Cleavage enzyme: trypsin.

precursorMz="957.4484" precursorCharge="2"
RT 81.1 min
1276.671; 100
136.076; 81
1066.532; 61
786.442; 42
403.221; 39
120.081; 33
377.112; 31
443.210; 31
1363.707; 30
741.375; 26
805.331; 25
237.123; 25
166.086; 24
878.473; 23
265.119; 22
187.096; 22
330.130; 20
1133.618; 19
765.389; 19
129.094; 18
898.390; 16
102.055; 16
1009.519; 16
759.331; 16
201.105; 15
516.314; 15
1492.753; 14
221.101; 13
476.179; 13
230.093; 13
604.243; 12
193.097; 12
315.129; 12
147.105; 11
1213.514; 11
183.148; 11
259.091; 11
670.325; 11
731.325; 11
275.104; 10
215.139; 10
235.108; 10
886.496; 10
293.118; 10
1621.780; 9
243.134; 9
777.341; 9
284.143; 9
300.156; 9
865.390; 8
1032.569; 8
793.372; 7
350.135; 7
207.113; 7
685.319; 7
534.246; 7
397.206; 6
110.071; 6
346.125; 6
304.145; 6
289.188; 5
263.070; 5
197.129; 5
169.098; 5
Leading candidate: EYEESPIGMIQSFVER (99%)
Share of listed intensity explained: 40% | Cleavages seen: 8 of 15 | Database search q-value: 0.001 | Order not fixed by the main ion series: E1-Y2, P6-I7, Q11-R16
Fragment assignments: {"102.055": "a1", "120.081": "imm F", "136.076": "imm Y", "265.119": "a2", "275.104": "b2-H2O", "293.118": "b2", "346.125": "EES internal", "765.389": "y6", "878.473": "y7", "1009.519": "y8", "1066.532": "y9", "1276.671": "y11", "1363.707": "y12", "1492.753": "y13", "1621.780": "y14"}